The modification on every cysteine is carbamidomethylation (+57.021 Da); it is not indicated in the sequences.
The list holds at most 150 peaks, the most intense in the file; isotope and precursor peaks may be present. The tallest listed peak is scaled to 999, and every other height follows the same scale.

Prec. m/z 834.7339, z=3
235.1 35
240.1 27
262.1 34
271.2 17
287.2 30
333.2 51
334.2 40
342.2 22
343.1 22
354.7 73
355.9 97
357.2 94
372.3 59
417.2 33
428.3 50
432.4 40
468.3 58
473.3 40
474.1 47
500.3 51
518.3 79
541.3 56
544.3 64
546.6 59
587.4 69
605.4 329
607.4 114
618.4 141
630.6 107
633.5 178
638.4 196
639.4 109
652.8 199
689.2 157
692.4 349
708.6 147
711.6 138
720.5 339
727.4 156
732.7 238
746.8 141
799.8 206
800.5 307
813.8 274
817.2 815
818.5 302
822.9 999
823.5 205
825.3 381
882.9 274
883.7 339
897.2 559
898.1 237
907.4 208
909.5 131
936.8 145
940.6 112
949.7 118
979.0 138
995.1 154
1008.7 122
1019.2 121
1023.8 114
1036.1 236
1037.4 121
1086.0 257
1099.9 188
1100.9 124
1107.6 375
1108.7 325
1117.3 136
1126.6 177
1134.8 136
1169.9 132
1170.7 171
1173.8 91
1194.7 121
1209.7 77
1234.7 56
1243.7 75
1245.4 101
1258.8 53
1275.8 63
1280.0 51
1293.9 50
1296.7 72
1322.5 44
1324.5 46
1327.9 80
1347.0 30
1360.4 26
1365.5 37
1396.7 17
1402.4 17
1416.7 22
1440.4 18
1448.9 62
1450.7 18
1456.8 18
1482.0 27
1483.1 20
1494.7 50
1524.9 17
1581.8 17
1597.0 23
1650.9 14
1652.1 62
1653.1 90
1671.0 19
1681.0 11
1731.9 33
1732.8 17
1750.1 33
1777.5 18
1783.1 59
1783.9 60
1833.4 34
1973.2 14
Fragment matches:
  333.2 y3 +AS[Formyl]K
  432.4 y4 +V
  633.5 y6 +SN
  720.5 y7 +S
  417.2 y8 2+ +I
  1108.7 y11 +SST
  1209.7 y12 +T
  605.4 y12 2+
  1494.7 y15 +VSV
  1134.8 y23 2+
  235.1 b2 +M[Oxidation]S
  607.4 b6
  907.4 b9 +SNV
  1008.7 b10 +T
  1107.6 b11 +V
  1194.7 b12 +S
  1783.1 b18
  979.0 b20 2+ +SS
  1036.1 b21 2+ +N
  1086.0 b22 2+ +V
  638.4 b13-H2O 2+
  689.2 b14-H2O 2+
  882.9 b18-H2O 2+
  1169.9 b24-H2O 2+ or y24-NH3 2+
  1783.9 b18 M+1
Candidates, best first:
#1 M[Oxidation]SGDLSSNVTVSVTSSTISSNVAS[Formyl]K: 0.75
#2 M[Oxidation]SGDLSSNVTVSVTSSTIS[Formyl]SNVASK: 0.05
#3 other: 0.20

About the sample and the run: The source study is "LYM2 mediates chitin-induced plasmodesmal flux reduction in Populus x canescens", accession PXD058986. This sample is of Populus tremula x Populus alba origin. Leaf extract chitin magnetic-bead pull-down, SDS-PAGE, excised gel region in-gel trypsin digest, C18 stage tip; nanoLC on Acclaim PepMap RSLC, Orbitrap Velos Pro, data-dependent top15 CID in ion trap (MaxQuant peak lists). Recorded for this sample: strain: INRA 717-1B4; material: leaf; extract: chitin bead affinity pull-down, SDS-PAGE gel slice in-gel tryptic digest. Digestion: trypsin. Spectra were acquired on LTQ Orbitrap Velos. The fragment scans are low resolution (about ±0.5 m/z).